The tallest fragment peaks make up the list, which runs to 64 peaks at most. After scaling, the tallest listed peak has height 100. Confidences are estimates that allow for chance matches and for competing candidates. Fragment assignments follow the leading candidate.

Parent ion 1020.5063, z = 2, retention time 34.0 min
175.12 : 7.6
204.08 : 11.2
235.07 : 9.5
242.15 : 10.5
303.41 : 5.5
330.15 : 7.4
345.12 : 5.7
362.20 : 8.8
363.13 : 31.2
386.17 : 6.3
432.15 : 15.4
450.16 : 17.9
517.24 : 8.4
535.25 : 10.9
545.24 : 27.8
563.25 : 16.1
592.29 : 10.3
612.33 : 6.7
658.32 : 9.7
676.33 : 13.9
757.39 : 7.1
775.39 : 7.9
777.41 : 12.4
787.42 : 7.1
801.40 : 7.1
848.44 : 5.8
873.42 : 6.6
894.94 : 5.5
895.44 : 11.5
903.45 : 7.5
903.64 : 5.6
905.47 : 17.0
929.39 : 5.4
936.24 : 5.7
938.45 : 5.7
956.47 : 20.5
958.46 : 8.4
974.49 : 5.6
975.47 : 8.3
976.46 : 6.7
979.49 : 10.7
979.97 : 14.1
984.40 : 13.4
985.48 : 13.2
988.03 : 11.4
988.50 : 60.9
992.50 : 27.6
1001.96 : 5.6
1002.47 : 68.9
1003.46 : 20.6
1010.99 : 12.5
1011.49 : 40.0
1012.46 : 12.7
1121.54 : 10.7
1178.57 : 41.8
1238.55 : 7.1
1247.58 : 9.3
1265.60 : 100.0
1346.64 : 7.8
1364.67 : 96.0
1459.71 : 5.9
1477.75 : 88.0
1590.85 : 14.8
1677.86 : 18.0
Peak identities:
- b2+, 235.07
- b3-H2O+, 345.12
- y3+, 362.20
- b3+, 363.13
- b4-CH4SO+, 386.17
- b4-H2O+, 432.15
- b4+, 450.16
- a5+, 535.25
- b5-H2O+, 545.24
- b5+, 563.25
- y5+, 592.29
- b6-H2O+, 658.32
- b6+, 676.33
- b7-H2O+, 757.39
- y7+, 777.41
- y8+, 848.44
- y9+, 905.47
- b19-H2O++, 938.45
- y10-H2O+, 974.49
- y10-NH3+, 975.47
- precursor-CH4SO++, 988.50
- y10+, 992.50
- precursor-H2O++, 1011.49
- y11+, 1121.54
- y12+, 1178.57
- y13-H2O+, 1247.58
- y13+, 1265.60
- y14+, 1364.67
- y15+, 1477.75
- y17+, 1677.86
Leading candidate: M[+15.9949]SQSIIVSGESGAGKTENTK [confident]
Calculated mass: 2038.9841 Da
Precursor mass error: +6.8 ppm
Bond coverage: 14 of 19
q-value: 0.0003
Protein: Unconventional myosin-VI (MYO6, Q9UM54)
Protein positions: 143-162
Organism: Homo sapiens
Precursor neutral mass: 2038.998 Da
Order not fixed by the main ion series: M1-S2, G14-K15, T16-E17, N18-K20

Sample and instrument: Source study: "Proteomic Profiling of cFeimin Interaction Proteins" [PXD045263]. Source species: Homo sapiens. Adenoviral overexpression of Flag-cFeimin in HSkMC, 48 h differentiation, anti-DYKDDDK agarose pull-down, Coomassie SDS-PAGE, gel regions 50-75 kDa and 75-150 kDa excised for in-gel digestion and LC-MS/MS on Orbitrap Fusion. Experimental condition: strain: HSkMC; material: skeletal muscle cells; genotype: overexpression of Flag-tagged cFeimin; treatment: adenoviral infection; bait Flag-cFeimin; time: 48 h differentiation; extract: anti-Flag (DYKDDDK) agarose pull-down; fraction: gel region 75-150 kDa. Enzyme used for proteolysis: trypsin. Peptides were fragmented with HCD and the spectra were recorded on Orbitrap Fusion.